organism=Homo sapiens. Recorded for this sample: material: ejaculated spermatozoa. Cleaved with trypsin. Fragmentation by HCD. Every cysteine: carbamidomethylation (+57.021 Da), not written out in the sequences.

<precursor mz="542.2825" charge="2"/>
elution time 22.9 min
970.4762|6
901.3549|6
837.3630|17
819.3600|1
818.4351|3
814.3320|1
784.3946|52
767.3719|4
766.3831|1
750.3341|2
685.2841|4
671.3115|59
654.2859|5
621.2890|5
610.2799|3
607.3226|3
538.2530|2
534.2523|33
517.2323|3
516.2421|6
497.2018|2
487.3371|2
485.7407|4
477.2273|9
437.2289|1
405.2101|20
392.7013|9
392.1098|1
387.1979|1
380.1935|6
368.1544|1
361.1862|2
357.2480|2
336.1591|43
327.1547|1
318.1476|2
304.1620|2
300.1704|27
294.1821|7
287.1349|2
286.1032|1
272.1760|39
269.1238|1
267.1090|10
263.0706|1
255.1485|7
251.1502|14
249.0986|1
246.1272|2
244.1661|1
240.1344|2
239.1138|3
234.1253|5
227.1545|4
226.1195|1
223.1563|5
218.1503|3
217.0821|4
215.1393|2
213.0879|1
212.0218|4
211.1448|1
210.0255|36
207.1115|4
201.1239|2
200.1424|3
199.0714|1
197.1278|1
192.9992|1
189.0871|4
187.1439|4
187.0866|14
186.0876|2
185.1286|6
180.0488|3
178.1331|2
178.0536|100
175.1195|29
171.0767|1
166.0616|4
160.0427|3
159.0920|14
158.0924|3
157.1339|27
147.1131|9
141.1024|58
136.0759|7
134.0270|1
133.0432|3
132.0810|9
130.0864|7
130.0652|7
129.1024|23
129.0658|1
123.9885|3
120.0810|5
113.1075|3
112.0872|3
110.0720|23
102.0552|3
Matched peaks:
175.1195 y1+
304.1620 y2+
405.2101 y3+
534.2523 y4+
671.3115 y5+
336.1591 y5++
784.3946 y6+
392.7013 y6++
970.4762 y7+
485.7407 y7++
300.1704 b2+
158.0924 y1-NH3+
287.1349 y2-NH3+
387.1979 y3-H2O+
516.2421 y4-H2O+
654.2859 y5-NH3+
327.1547 y5-H2O++
766.3831 y6-H2O+
767.3719 y6-NH3+
477.2273 y7-NH3++
272.1760 a2+
223.1563 internal LH-CO
239.1138 internal HE-CO
249.0986 internal HE-H2O
251.1502 internal LH
267.1090 internal HE
368.1544 internal HET
380.1935 internal LHE
437.2289 internal WLH
497.2018 internal HETE
102.0552 imm(E)
110.0720 imm(H)
112.0872 imm(R-NH3)
159.0920 imm(W)
What it could be:
1. LWLHETER: 99%
Formula: C49H74N14O14 | Calculated mass: 1082.5509 Da | Precursor mass error: -0.4 ppm | Explained intensity: 49% | Protein match: Dynein axonemal heavy chain 17 (DNAH17, Q9UFH2) | Residues: 2683-2690 | Taxon: Homo sapiens